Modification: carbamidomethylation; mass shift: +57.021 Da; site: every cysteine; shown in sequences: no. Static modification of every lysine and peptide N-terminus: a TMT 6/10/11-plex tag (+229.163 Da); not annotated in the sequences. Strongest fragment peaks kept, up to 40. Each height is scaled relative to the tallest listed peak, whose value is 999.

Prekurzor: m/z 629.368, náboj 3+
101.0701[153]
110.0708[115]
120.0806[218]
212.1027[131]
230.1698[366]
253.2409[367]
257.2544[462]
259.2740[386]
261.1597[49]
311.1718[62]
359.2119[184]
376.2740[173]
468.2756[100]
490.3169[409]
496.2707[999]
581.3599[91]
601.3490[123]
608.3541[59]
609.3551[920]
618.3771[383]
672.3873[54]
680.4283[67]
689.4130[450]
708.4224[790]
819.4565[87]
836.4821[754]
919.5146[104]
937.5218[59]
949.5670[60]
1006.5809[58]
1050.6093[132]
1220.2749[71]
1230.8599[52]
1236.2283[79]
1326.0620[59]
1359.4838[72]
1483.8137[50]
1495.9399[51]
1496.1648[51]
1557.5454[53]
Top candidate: EHLVQTLFAQNK
ID confidence: secure
Mods: only the fixed ones
Formula: C80[13C]8H142N20[15N]2O23
Calculated mass: 1885.0827 Da
Bonds covered: 11 of 11
Observed mass: 1885.082 Da
Identified fragments:
101.0701[153] [imm Q]
110.0708[115] [imm H]
120.0806[218] [imm F]
212.1027[131] [unknown]
230.1698[366] [cleaved tag]
253.2409[367] [unknown]
257.2544[462] [unknown]
259.2740[386] [unknown]
261.1597[49] [internal LF]
311.1718[62] [unknown]
359.2119[184] [b1]
376.2740[173] [y1]
468.2756[100] [a2]
490.3169[409] [y2]
496.2707[999] [b2]
581.3599[91] [a3]
601.3490[123] [y3-NH3]
608.3541[59] [unknown]
609.3551[920] [b3]
618.3771[383] [y3]
672.3873[54] [y4-NH3]
680.4283[67] [a4]
689.4130[450] [y4]
708.4224[790] [b4]
819.4565[87] [b5-NH3]
836.4821[754] [b5]
919.5146[104] [b6-H2O]
937.5218[59] [b6]
949.5670[60] [y6]
1006.5809[58] [unknown]
1050.6093[132] [b7]
1220.2749[71] [unknown]
1230.8599[52] [unknown]
1236.2283[79] [unknown]
1326.0620[59] [unknown]
1359.4838[72] [unknown]
1483.8137[50] [unknown]
1495.9399[51] [unknown]
1496.1648[51] [unknown]
1557.5454[53] [unknown]

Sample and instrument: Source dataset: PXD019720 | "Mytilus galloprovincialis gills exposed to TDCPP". Organism of origin: Mytilus galloprovincialis. The sample: run type: fraction series; material: gills; mixed conditions: control, solvent control (acetone) and TDCPP 10 µg/L at 7 and 28 days; extract: high pH reversed-phase peptide fraction; fraction: fraction 7. Proteins were proteolysed with trypsin. Spectra were acquired on LTQ Orbitrap Elite.